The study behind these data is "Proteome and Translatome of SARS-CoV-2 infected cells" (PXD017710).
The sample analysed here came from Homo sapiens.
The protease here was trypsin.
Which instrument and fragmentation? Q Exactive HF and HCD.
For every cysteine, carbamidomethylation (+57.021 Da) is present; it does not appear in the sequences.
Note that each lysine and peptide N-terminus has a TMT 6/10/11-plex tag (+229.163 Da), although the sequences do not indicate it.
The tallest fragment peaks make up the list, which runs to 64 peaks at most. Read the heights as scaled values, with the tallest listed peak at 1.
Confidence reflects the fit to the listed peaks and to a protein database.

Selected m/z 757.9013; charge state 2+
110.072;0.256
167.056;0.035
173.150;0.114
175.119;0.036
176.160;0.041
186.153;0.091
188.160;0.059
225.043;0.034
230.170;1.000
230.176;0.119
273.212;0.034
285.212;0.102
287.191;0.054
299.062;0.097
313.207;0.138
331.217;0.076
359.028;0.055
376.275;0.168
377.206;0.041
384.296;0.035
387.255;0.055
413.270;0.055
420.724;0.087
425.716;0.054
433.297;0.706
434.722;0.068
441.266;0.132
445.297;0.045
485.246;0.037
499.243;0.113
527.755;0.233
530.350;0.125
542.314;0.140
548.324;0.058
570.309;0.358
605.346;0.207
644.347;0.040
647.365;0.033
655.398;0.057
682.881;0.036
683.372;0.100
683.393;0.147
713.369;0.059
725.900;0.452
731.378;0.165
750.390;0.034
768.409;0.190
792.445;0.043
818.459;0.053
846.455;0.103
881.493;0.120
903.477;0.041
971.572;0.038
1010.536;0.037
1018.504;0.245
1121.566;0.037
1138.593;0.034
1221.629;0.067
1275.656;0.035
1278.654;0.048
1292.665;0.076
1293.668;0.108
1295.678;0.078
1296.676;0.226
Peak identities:
- 376.275: y1
- 433.297: y2
- 548.324: y3
- 605.346: y4
- 768.409: y5
- 881.493: y6
- 1010.536: y7
- 1138.593: y8
- 377.206: b1
- 1121.566: y8-NH3
- 441.266: b2-CH4SO
- 570.309: b3-CH4SO
- 683.393: b4-CH4SO
- 846.455: b5-CH4SO
- 903.477: b6-CH4SO
- 1018.504: b7-CH4SO
- 725.900: prec-CH4SO²⁺
- 230.170: intact tag
ID: M[Oxidation]QELYGDGK, probability 99%
Modifications: oxidation on M1
Calculated mass: 1513.7852 Da
Precursor error: +1.9 ppm
Cleavages seen: 8 of 8
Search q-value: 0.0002
Protein: 17S U2 SnRNP complex component HTATSF1 (HTATSF1, O43719)
Observed mass: 1513.788 Da
Stretches of unproven order: none